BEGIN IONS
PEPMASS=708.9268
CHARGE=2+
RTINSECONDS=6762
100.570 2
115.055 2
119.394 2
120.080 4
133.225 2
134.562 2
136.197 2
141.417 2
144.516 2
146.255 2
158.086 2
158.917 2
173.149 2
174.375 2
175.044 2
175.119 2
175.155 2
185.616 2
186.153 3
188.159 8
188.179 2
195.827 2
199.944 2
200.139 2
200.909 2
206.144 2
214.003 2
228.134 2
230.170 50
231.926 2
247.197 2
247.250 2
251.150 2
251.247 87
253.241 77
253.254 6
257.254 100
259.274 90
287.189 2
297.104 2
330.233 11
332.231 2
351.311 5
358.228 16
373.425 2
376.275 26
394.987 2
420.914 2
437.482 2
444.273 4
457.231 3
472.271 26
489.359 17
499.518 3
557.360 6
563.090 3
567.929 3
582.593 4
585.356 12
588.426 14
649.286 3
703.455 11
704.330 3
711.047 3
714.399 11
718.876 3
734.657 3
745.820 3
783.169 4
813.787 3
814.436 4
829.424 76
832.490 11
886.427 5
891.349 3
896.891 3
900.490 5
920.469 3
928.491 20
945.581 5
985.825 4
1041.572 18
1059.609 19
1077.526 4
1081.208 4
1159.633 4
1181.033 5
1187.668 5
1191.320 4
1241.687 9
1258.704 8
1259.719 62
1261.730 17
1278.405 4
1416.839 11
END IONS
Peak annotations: 376.275 = y1; 489.359 = y2; 588.426 = y3; 703.455 = y4; 832.490 = y5; 945.581 = y6; 358.228 = b1; 472.271 = b2; 585.356 = b3; 714.399 = b4; 829.424 = b5; 928.491 = b6; 1041.572 = b7; 330.233 = a1; 444.273 = a2; 557.360 = a3; 1416.839 = p; 457.231 = int. IEDV; 230.170 = whole tag
Sequence: [TMT6plex]-QNIEDVIK[TMT6plex]
Confidence: confident
Modifications: a TMT 6/10/11-plex tag on the N-terminus and a TMT 6/10/11-plex tag on K8
Intensity explained: 34%
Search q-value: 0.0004
From protein: alanine transaminase (MGAL_10B047857, A0A8B6EIW3)
Location: 251-258
Taxon: Mytilus galloprovincialis
Residues the ladder does not order: none

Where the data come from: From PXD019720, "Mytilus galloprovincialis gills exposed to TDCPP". Organism(s): Mytilus galloprovincialis. Conditions of this sample: run type: fraction series; material: gills; mixed conditions: control, solvent control (acetone) and TDCPP 10 µg/L at 7 and 28 days; extract: high pH reversed-phase peptide fraction; fraction: fraction 3. The proteins had been digested by trypsin. Spectra from LTQ Orbitrap Elite.